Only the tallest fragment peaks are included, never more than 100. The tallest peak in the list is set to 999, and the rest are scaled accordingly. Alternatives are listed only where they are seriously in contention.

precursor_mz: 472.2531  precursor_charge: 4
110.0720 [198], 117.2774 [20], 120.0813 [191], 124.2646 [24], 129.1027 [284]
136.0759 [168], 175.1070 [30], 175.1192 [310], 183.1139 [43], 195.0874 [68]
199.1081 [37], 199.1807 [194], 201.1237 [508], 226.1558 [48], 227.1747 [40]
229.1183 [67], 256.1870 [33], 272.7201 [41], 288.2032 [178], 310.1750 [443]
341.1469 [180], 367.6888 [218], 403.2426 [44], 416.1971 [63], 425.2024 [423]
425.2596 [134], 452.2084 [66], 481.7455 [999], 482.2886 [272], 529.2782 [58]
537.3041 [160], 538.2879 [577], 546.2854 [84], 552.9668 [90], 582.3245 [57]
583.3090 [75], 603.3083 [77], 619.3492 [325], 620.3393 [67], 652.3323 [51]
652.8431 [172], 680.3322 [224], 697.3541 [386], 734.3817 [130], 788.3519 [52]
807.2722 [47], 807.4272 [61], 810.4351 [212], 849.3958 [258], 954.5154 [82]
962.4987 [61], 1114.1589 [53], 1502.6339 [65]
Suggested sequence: DLKPENILLDDHGHIR at M+1
Chance of being right: 0.90
Could also be: n/a
Modifications: none; Formula: C82H133N25O26; Backbone bonds with an ion: 12 of 15; Protein: G protein-coupled receptor kinase 6 (GRK6, P43250); Residues: 311-326; Organism: Homo sapiens; Measured neutral mass: 1884.983 Da (M+1 peak)
Ion assignments:
Imm-H 110.0720
y1 175.1192
HG internal 195.0874
IL-28 internal 199.1807
a2 201.1237
KP internal 226.1558
IL internal 227.1747
b2 229.1183
y2 288.2032
y5^2+ 310.1750
PEN internal 341.1469
y6^2+ 367.6888
y7-18^2+ 416.1971
y7^2+ 425.2024
y3 425.2596
y8^2+ 481.7455
y4 482.2886
y9-18^2+ 529.2782
y9^2+ 538.2879
y14^3+ 552.9668
b5 583.3090
y5 619.3492
b6-17 680.3322
b6 697.3541
b7 810.4351
y7 849.3958

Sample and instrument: In terms of species, the sample is from Homo sapiens. The peptides result from digestion with trypsin. Peptide fragmentation: HCD.